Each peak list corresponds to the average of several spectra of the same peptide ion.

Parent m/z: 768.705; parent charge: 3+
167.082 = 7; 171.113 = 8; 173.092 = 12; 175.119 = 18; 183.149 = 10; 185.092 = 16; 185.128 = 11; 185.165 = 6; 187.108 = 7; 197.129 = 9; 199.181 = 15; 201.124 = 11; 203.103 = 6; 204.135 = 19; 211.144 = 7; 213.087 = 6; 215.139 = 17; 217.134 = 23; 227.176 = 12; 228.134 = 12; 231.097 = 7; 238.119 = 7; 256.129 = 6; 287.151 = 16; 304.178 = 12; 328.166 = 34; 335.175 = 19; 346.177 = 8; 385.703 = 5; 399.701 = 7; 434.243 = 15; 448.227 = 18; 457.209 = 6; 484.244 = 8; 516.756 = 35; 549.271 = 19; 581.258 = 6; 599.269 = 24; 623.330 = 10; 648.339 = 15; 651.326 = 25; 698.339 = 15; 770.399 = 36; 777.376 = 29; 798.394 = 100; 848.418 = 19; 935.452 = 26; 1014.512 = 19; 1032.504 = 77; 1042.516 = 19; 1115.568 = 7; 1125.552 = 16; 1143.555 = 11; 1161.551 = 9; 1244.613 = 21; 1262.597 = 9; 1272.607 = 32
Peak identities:
y2: 204.135
y3: 335.175
y4: 434.243
y5: 549.271
y6: 648.339
y7: 777.376
y8: 848.418
y9: 935.452
y10: 1032.504
y10++: 516.756
y11: 1161.551
y12: 1262.597
b2: 304.178
b5: 651.326
b6: 798.394
b6++: 399.701
b7++: 448.227
b8: 1042.516
b9: 1143.555
b10: 1272.607
y2-NH3: 187.108
b2-NH3: 287.151
b9-H2O: 1125.552
a5: 623.330
a6: 770.399
a8: 1014.512
a9: 1115.568
a10: 1244.613
internal-PS-H2O: 167.082
internal-PS: 185.092
internal-TE-CO: 203.103
internal-TE-H2O: 213.087
internal-TE: 231.097
internal-PSA-H2O: 238.119
internal-PSA: 256.129
internal-PFT-H2O: 328.166
internal-PFT: 346.177
internal-PSAEV: 484.244
internal-PSAEVD: 599.269
Top candidate: FRPSYFPFTEPSAEVDVMGK (fair, 80%); FRPSYFPFTEPSAEVN[Deamidated]VMGK (speculative, 10%)

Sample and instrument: The sample was sourced from Escherichia coli. The spectra were recorded with HCD fragmentation.